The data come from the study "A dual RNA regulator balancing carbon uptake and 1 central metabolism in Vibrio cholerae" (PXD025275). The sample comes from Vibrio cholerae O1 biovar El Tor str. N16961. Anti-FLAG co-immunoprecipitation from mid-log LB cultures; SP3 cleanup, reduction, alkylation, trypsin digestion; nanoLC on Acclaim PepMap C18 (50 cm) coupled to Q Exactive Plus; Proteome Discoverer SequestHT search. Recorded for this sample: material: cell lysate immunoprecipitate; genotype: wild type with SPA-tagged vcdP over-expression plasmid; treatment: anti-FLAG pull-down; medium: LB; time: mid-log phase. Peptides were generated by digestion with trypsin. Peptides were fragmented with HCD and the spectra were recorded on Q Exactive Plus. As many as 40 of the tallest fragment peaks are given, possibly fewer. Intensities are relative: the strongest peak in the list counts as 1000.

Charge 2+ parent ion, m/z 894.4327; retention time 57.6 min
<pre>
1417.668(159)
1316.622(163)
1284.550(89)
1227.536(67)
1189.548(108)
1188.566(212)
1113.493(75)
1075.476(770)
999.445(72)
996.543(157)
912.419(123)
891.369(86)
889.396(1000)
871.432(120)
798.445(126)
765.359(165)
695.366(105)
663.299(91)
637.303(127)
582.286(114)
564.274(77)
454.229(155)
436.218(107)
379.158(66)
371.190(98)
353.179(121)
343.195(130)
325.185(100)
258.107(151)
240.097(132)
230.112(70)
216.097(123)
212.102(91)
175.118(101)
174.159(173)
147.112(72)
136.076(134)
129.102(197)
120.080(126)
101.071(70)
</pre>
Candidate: EQLTQIWPESSNAER
Assignment confidence: confident
Chemical formula: C76H118N22O28
Calculated mass: 1786.8486 Da
Precursor error: +1.3 ppm
Share of listed intensity explained: 59%
Organism: Vibrio cholerae
Peak identities: 175.118 is y1; 663.299 is y6; 889.396 is y8; 1075.476 is y9; 1188.566 is y10; 1316.622 is y11; 1417.668 is y12; 258.107 is b2; 371.190 is b3; 240.097 is b2-18; 353.179 is b3-18; 454.229 is b4-18; 582.286 is b5-18; 695.366 is b6-18; 230.112 is a2; 343.195 is a3; 101.071 is immonium Q